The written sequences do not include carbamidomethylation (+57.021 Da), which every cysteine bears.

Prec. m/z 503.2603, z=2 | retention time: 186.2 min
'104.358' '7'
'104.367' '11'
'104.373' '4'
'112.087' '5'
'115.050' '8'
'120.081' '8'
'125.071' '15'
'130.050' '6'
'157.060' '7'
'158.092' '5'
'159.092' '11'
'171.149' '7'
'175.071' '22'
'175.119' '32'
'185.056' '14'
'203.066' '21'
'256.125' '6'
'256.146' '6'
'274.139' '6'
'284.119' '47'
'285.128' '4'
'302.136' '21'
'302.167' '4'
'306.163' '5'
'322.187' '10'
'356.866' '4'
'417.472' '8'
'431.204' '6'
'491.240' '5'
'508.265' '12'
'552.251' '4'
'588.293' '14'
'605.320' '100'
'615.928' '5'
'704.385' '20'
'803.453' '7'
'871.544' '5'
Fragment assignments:
m/z 112.087: imm R-NH3
m/z 120.081: imm F
m/z 158.092: y1-NH3
m/z 159.092: imm W
m/z 175.071: a2
m/z 175.119: y1
m/z 185.056: b2-H2O
m/z 203.066: b2
m/z 274.139: a3
m/z 284.119: b3-H2O
m/z 302.136: b3
m/z 322.187: y2
m/z 491.240: y3-NH3
m/z 508.265: y3
m/z 588.293: y4-NH3
m/z 605.320: y4
m/z 704.385: y5
m/z 803.453: y6
Putative peptide: DSVVPWFR
Match probability: 99%
Not ruled out: none
Chemical formula: C48H68N12O12
Theoretical neutral mass: 1004.5080 Da
Share of listed intensity explained: 74%
Source protein: ABC transporter, substrate-binding protein, family 7 (L490_4178, A0ABR4RIB3)
Residues: 340-347
Protein's organism: Bordetella bronchiseptica
Precursor neutral mass: 1004.506 Da

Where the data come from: The specimen is from Bordetella bronchiseptica. Sample conditions: material: cells; medium: Stainer-Scholte medium. The peptides result from digestion with trypsin. Note that the instrument was Q Exactive.